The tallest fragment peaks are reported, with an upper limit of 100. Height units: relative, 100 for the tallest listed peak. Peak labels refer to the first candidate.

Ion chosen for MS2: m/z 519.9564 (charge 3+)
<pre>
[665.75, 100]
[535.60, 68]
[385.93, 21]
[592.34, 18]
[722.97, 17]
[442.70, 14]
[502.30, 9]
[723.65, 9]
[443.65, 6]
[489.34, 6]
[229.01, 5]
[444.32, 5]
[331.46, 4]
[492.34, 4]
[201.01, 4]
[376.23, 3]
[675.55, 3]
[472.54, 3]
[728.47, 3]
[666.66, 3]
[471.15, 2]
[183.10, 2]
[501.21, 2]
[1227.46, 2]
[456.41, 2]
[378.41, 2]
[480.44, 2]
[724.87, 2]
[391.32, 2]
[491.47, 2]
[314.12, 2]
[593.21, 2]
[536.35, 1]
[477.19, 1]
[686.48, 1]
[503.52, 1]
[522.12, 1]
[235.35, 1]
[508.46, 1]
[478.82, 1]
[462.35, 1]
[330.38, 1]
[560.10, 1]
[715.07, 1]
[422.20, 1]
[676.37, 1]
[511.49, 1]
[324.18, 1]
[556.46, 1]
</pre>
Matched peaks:
| m/z | ion |
|---|---|
| 331.46 | y2 |
| 442.70 | y8^2 |
| 535.60 | y9^2 |
| 592.34 | y10^2 |
| 665.75 | y11^2 |
| 444.32 | y11^3 |
| 722.97 | y12^2 |
| 229.01 | b2 |
| 376.23 | b3 |
| 489.34 | b4 |
| 675.55 | b5 |
| 1227.46 | b11 |
| 201.01 | a2 |
| 385.93 | y7^2 or b6-18^2 |
| 676.37 | b5 13C |
Peptide call: IDFIWLGPVADRR - high
PTMs: none
Calculated mass: 1556.8463 Da
Precursor error: +0.7 ppm
Intensity explained: 78%
Cleavages seen: 6 of 12
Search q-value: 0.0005
Precursor neutral mass: 1556.847 Da

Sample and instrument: The sample originates from Verticillium longisporum. Supernatant proteins precipitated with TCA/acetone, separated by 12% SDS-PAGE, lanes cut into ten slices, in-gel trypsin digestion; C18 PepMap nano-LC with LTQ Velos Pro MS/MS; Proteome Discoverer Sequest/Mascot search, spectral counting. Sample details: strain: Vl43; material: culture supernatant (exoproteome); medium: simulated xylem medium; time: 4 days in test medium after 4 days pre-culture. Digestion protease: trypsin. Mass spectrometer: LTQ Orbitrap Velos. Fragmentation method: CID. Fragment masses are of low resolution, good to about 0.5 m/z.